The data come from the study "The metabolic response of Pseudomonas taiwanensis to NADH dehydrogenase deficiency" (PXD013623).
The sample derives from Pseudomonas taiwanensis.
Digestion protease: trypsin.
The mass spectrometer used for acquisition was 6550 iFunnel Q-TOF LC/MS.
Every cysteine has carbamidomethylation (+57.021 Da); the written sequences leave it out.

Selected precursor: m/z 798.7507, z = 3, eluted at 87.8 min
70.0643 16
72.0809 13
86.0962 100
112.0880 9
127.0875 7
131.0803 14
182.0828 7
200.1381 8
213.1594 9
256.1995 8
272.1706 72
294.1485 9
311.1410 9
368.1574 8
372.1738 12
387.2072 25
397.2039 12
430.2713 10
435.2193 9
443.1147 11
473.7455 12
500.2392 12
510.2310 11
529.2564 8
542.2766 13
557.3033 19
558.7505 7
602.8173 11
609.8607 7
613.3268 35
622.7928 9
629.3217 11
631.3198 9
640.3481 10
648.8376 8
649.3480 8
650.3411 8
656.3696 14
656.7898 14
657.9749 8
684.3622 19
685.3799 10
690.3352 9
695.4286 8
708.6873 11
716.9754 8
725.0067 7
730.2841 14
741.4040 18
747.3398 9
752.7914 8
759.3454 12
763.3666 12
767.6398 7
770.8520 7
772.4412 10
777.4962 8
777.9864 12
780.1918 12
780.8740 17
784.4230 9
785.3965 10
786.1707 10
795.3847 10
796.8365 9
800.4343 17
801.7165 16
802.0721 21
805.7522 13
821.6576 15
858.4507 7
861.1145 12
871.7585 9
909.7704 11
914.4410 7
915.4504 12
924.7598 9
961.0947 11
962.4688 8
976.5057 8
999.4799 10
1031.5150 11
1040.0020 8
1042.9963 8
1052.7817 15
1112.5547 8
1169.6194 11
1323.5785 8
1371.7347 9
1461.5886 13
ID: IGTAQEQEAAIIAALEEVGLDPR (confidence 0.90)
Mods: none
Molecular formula: C103H172N28O37
Bonds covered: 6 of 22
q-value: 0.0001
Protein match: ABC transporter ATP-binding protein (HU747_23875, A0ABR6VFP4)
Location: 394-416
Observed mass: 2393.230 Da
Stretches of unproven order: I1-A10, A13-E17, G19-D21, P22-R23
Peak identities: 86.0962 imm. L/I | 272.1706 y(2)+ | 557.3033 y(5)+ | 70.0643 imm. P | 656.3696 y(6)+ | 72.0809 imm. V | 372.1738 int. LEE | 1169.6194 y(11)+ | 999.4799 b(10)+ | 112.0880 imm. R-NH3 | 1112.5547 b(11)+